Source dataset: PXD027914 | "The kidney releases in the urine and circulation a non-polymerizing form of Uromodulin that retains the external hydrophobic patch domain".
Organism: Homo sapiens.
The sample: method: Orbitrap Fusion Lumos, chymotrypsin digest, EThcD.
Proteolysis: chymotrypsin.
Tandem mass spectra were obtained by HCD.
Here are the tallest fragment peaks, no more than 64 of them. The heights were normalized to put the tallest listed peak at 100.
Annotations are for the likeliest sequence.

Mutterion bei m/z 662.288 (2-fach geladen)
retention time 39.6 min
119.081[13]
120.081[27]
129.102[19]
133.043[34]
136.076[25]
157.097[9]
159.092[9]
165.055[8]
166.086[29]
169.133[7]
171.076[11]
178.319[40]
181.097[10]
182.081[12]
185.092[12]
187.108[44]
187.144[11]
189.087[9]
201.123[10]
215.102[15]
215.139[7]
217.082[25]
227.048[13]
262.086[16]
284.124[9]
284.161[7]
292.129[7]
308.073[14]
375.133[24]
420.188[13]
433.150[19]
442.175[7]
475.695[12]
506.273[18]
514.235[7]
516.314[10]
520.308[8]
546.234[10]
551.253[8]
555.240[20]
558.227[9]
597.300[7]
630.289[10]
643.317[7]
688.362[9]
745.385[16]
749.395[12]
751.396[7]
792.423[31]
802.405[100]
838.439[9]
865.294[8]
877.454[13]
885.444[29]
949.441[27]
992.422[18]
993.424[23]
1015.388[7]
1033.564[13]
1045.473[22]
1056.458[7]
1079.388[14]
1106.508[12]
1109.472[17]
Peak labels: 516.314 = y4, 688.362 = y6 +GD, 745.385 = y7 +G, 802.405 = y8 +G, 949.441 = y9 +M[+15.9949], 1109.472 = y10 +C[+57.0215], 555.240 = y10++, 215.102 = b2 +DV, 375.133 = b3 +C[+57.0215], 1079.388 = b10, 885.444 = y9-CH4SO, 1045.473 = y10-CH4SO, 546.234 = y10-H2O++, 1015.388 = b10-CH4SO, 187.108 = a2, 630.289 = precursor-CH4SO++, 262.086 = internal M[+15.9949]GG, 133.043 = imm C(cam)
Sequences that fit: {"DVC[+57.0215]M[+15.9949]GGGDRDIL": "99%"}
Calculated monoisotopic mass: 1322.5595 Da
Intensity explained: 41%
Bonds covered: 7 of 11
Source protein: IgGFc-binding protein (FCGBP, Q9Y6R7)
Species: Homo sapiens